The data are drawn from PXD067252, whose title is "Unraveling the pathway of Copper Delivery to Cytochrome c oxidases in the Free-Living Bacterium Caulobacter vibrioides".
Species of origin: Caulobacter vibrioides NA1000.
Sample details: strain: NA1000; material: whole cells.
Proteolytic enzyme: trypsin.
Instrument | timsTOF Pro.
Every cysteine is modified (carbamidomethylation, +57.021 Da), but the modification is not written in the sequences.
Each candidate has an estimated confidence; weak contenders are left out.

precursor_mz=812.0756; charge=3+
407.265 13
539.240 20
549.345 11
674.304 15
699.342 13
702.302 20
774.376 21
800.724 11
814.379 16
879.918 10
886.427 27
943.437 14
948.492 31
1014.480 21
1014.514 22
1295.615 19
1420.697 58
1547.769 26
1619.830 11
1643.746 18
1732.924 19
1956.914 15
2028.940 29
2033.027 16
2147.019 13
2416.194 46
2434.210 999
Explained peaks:
parent 2434.210
y13 1420.697
y17(2+) 948.492
b8 886.427
b9 1014.514
y21(3+) 774.376
b19(2+) 1014.480
b6 702.302
b5 539.240
b12-NH3 1295.615
y16 1732.924
b15 1643.746
y18 2033.027
a6 674.304
b18 1956.914
b17(2+) 943.437
y3 407.265
y15 1619.830
y5 549.345
Shortlist: {"LGACHYLAKPSNTDDIEAAFLK": "probable"}
Chemical formula: C108H168N28O34S; Calculated mass: 2433.1998 Da; Precursor mass error: +2.1 ppm; Explained intensity: 89%; Cleavages seen: 11 of 21; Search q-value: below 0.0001; Protein match: Two-component response regulator protein (CCNA_01845, A0A0H3C8Y0); Organism: Caulobacter vibrioides; Precursor neutral mass: 2433.205 Da; Order not shown by the fragments: G2-C4, P10-D15, I16-E17, F20-K22